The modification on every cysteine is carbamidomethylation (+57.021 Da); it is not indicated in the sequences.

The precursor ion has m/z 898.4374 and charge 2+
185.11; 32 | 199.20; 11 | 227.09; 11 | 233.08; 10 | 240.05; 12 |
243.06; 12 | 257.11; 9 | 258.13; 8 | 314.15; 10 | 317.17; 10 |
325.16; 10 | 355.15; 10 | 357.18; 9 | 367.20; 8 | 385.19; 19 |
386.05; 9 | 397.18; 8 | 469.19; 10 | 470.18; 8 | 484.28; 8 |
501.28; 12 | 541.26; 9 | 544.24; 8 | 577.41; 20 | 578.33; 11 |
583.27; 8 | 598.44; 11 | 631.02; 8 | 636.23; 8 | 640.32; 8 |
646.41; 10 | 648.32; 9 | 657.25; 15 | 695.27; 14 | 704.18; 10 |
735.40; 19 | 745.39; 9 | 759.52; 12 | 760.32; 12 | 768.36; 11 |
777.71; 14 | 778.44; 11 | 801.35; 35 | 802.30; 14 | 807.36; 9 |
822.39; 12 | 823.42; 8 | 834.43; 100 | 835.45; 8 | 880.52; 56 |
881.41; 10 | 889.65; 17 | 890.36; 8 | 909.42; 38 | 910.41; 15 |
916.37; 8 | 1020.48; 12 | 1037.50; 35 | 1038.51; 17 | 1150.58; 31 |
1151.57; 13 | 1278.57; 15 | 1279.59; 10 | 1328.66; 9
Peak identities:
y8 909.42
y9 1037.50
y1 185.11
y10 1150.58
y6 735.40
p-H2O 2+ 889.65
y9 isotope 1038.51
y11 1278.57
y8 isotope 910.41
y10 isotope 1151.57
b2-H2O 243.06
y9-NH3 1020.48
y7 822.39
y13 2+ 768.36
y5 598.44
a2 233.08
y11 isotope 1279.59
y3 357.18
y11-H2O 2+ 631.02
Best candidate: EMEQQLQSSHQLTAR(+10.01)
Assignment confidence: very high
Modifications: a heavy SILAC label on R15
Chemical formula: C66[13C]6H120N20[15N]4O27S
Monoisotopic mass: 1794.8558 Da
Measured neutral mass: 1794.860 Da

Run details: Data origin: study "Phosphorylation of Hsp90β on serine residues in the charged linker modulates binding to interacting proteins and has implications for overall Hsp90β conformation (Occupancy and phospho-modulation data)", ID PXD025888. Sample species: Homo sapiens. Data were collected on Orbitrap Fusion. Fragment masses are of low resolution, good to about 0.5 m/z.